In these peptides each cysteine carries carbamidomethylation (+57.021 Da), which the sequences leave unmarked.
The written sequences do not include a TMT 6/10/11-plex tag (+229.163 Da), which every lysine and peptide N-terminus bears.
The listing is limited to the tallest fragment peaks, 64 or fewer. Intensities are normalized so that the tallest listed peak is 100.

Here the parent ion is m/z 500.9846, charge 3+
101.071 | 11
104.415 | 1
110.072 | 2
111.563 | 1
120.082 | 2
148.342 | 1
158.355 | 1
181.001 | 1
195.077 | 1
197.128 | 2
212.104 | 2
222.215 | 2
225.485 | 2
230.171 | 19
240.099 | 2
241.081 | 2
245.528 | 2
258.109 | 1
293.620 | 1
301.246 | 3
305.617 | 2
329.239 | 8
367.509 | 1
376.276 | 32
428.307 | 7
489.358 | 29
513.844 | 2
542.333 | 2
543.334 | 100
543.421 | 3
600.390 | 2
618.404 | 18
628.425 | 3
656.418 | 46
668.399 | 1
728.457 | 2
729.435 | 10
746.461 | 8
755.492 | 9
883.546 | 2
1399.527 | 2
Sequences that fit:
1. VVDIVQELK	firm, 99%
Modifications: only the fixed ones | Precursor mass error: -0.6 ppm | Explained intensity: 89% | Bond coverage: 8 of 8 | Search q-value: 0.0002 | Taxon: Homo sapiens | Specificity: one end was not made by the enzyme | Residues whose order the peaks leave open: none
Matched peaks:
b3 543.334
b4 656.418
y1 376.276
y2 489.358
tag ion 230.171
y3 618.404
immonium Q 101.071
y4-NH3 729.435
b5 755.492
b1 329.239
y4 746.461
b2 428.307
a4 628.425
a1 301.246
int QE-H2O 240.099
b6 883.546
y3-H2O 600.390
y4-H2O 728.457
int QE 258.109

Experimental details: Origin (species): Homo sapiens. Recorded for this sample: material: lysate mix of HEK293, K-562, HepG2 cells and placenta; method: kinobeads pull-down, TMT labelled. Cleaved with trypsin.